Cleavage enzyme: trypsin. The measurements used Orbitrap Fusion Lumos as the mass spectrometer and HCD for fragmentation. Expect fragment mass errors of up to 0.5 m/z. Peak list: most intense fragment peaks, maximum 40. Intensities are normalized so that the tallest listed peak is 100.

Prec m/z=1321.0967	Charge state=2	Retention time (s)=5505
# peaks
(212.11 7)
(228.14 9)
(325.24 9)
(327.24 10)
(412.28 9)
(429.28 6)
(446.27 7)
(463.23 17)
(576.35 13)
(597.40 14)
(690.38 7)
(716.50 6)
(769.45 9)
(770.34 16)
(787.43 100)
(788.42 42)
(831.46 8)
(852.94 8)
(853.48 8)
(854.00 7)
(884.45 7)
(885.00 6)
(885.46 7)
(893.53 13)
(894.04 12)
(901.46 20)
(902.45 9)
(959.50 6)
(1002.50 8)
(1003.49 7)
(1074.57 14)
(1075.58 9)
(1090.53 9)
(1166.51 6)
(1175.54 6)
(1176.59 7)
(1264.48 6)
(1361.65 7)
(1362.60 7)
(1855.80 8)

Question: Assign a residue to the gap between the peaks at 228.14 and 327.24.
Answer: The gap is 99.10, which matches valine (V), residue mass 99.07.

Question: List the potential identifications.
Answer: LNVFKNDQDTWDYTNPNLSGQGD
Assignment confidence: 99%

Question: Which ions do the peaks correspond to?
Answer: 228.14 [b2]; 327.24 [b3]; 463.23 [y5]; 576.35 [y6]; 690.38 [y7]; 716.50 [b6]; 769.45 [y8-H2O]; 770.34 [y8-NH3]; 787.43 [y8]; 788.42 [y8 iso1]; 831.46 [b7]; 884.45 [y9-NH3]; 901.46 [y9]; 902.45 [y9 iso1]; 959.50 [b8]; 1002.50 [y10]; 1003.49 [y10 iso1]; 1074.57 [b9]; 1075.58 [b9 iso1]; 1175.54 [b10]; 1264.48 [y22²⁺]; 1361.65 [b11]

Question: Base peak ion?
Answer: The peak at m/z 787.43 is y8: the last 8 residues (PNLSGQGD), charge 1+.